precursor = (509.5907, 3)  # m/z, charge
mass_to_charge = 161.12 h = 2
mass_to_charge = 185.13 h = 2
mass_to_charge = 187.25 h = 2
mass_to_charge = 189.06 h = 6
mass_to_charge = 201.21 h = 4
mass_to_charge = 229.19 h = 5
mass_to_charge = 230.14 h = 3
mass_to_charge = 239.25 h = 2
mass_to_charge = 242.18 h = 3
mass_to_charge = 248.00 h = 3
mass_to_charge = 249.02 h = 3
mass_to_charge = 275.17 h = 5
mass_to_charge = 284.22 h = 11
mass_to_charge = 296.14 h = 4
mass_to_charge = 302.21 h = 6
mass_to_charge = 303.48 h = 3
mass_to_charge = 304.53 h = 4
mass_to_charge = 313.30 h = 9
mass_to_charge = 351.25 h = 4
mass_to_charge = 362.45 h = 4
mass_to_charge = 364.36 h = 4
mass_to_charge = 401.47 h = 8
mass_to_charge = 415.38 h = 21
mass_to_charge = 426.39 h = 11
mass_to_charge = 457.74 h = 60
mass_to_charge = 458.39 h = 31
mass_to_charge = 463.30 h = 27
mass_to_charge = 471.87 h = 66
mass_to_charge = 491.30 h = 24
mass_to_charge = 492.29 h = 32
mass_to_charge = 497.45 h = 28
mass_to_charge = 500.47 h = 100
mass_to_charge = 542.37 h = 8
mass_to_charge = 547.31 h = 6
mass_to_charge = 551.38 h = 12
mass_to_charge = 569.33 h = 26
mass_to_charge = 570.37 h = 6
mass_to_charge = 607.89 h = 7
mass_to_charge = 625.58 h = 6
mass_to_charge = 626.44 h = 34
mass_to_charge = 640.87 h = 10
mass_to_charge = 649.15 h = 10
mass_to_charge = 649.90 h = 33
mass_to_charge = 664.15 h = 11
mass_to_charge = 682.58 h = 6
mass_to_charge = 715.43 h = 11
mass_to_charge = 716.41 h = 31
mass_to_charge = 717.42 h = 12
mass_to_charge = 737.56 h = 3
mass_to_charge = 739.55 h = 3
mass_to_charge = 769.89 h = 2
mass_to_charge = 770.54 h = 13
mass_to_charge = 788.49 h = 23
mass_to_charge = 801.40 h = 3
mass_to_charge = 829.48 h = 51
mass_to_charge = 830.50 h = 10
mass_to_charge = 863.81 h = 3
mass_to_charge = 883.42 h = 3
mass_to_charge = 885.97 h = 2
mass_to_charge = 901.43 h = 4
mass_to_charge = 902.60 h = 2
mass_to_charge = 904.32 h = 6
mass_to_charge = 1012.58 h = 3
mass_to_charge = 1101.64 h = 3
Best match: DLTDDDLIEAIQR(+10)
Match confidence: 0.99
Modified residues: a heavy SILAC label on R13 | Calculated monoisotopic mass: 1525.7499 Da | Matched intensity: 25% | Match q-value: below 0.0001 | Organism: Staphylococcus aureus
Matched peaks: y1 at 185.13 | a2 at 201.21 | b2 at 229.19 | a3 at 302.21 | y2 at 313.30 | y3 at 426.39 | y4 at 497.45 | b10++ at 551.38 | b11++ at 607.89 | y5 at 626.44 | y11-H2O++ at 640.87 | y11++ at 649.90 | y6 at 739.55 | b7-H2O at 770.54 | b7 at 788.49 | b8 at 901.43 | b8 13C at 902.60 | b9-H2O at 1012.58 | b10 at 1101.64

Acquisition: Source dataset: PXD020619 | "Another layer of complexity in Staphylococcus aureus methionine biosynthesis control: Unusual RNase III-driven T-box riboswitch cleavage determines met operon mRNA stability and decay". Taxonomy: Staphylococcus aureus subsp. aureus str. Newman. Digestion was done with trypsin. Low-resolution MS/MS; allow 0.5 m/z on fragment masses.